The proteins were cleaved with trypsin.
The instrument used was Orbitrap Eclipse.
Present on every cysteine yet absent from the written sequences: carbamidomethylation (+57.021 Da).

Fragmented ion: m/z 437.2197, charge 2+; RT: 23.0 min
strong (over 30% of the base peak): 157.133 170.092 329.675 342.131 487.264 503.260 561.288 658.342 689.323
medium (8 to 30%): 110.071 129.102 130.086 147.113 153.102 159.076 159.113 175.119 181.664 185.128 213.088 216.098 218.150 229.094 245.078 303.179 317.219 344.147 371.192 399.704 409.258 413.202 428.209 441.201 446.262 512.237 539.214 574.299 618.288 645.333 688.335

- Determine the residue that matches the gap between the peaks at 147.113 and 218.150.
  Observed 71.037, residue mass 71.037, matched to alanine (A).

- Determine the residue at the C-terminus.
  The residue is lysine (K).

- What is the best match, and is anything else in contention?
  GGTPDEVAK (99%)

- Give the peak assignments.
  y6 658.342
y6++ 329.675
int PDE 342.131
y5 561.288
y2 218.150
y1-H2O 129.102
y8-H2O++ 399.704
y1 147.113
y4 446.262
int PDEV 441.201
y7-H2O++ 371.192
y1-NH3 130.086
int PDEVA 512.237
b3 216.098
y3 317.219
b6-H2O 539.214
int DEV 344.147

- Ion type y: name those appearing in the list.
  y1, y2, y3, y4, y5 and y6.